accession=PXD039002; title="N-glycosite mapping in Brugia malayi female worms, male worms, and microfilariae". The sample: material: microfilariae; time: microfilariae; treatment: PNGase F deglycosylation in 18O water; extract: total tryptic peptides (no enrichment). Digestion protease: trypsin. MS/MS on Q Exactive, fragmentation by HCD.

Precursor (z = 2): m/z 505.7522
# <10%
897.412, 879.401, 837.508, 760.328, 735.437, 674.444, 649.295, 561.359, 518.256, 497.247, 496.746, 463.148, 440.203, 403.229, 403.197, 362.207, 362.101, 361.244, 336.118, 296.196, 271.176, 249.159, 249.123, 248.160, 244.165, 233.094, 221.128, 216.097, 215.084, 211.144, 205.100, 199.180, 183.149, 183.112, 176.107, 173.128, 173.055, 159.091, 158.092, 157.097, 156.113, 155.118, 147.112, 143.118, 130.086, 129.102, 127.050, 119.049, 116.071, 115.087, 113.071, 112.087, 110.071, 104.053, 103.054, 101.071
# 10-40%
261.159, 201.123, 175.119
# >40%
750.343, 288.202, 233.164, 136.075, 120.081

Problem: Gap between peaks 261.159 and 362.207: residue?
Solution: The interval measures 101.048 and matches threonine (T), residue mass 101.048.

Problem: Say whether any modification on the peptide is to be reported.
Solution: No, none.

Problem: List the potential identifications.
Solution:
#1 LFTMDDIR [very high]

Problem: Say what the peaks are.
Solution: y1 175.119 | y2 288.202 | y3 403.229 | y4 518.256 | y5 649.295 | y6 750.343 | y7 897.412 | b2 261.159 | b3 362.207 | y1-17 158.092 | y2-17 271.176 | y7-18 879.401 | y7-18(2+) 440.203 | a2 233.164 | precursor-18(2+) 496.746 | internal TM-28 205.100 | internal TM-18 215.084 | internal FT-28 221.128 | internal TM 233.094 | internal FT 249.123 | internal MDD 362.101 | internal TMDD 463.148 | imm(M) 104.053 | imm(R-17) 112.087 | imm(F) 120.081 | precursor-18(2+)+i 497.247

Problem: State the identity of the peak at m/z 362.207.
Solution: At m/z 362.207 the ion is b3, which denotes the first 3 residues (LFT), charge 1+.

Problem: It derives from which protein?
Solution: BMA-SRP-2 (bma-srp-2, O18656), residues 337 to 344.

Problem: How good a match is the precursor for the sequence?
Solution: The deviation from the calculated m/z of 505.7524 is -0.4 ppm.